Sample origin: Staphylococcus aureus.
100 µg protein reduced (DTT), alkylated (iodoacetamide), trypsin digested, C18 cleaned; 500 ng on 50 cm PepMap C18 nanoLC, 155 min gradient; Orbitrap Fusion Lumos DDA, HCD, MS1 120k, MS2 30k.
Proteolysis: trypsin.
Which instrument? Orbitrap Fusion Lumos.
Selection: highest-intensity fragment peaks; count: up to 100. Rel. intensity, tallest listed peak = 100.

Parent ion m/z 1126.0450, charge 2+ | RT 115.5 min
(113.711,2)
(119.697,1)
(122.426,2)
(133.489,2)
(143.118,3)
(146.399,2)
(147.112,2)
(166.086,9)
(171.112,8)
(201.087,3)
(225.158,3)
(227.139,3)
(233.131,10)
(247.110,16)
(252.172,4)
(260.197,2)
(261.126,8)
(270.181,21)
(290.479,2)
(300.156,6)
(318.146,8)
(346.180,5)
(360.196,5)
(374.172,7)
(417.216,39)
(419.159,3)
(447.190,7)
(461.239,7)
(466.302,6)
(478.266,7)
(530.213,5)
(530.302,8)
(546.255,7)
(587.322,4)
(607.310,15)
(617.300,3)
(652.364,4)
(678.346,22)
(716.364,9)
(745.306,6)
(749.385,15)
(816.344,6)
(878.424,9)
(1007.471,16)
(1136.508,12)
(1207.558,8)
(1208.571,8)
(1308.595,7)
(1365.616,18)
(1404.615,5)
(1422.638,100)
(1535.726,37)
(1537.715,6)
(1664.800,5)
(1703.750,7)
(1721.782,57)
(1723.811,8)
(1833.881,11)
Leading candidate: AVVM(+15.99)IGEIGGTAEEEAAEW(+31.99)IK
Posterior probability: 90%
Formula: C97H155N23O36S
Theoretical neutral mass: 2250.0726 Da
Precursor error: +1.3 ppm
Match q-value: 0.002
From protein: Succinate--CoA ligase [ADP-forming] subunit alpha (sucD, P66866)
Neutral mass: 2250.075 Da
Identified fragments: 143.118 -> a2; 147.112 -> y1; 171.112 -> b2; 201.087 -> int(AE); 233.131 -> int(M(+15.99)I-28); 247.110 -> int(VM(+15.99)); 252.172 -> b3-18; 260.197 -> y2; 261.126 -> int(M(+15.99)I); 270.181 -> b3; 300.156 -> int(IGE); 318.146 -> int(M(+15.99)IG); 346.180 -> int(VVM(+15.99)); 360.196 -> int(VM(+15.99)I); 417.216 -> b4; 419.159 -> int(AEW(+31.99)); 447.190 -> int(M(+15.99)IGE); 461.239 -> y3-17; 466.302 -> b5-64; 478.266 -> y3; 530.302 -> b5; 587.322 -> b6; 607.310 -> y4; 652.364 -> b7-64; 678.346 -> y5; 716.364 -> b7; 749.385 -> y6; 878.424 -> y7; 1007.471 -> y8; 1136.508 -> y9; 1207.558 -> y10; 1208.571 -> y10+i; 1308.595 -> y11; 1365.616 -> y12; 1404.615 -> y13-18; 1422.638 -> y13; 1535.726 -> y14; 1721.782 -> y16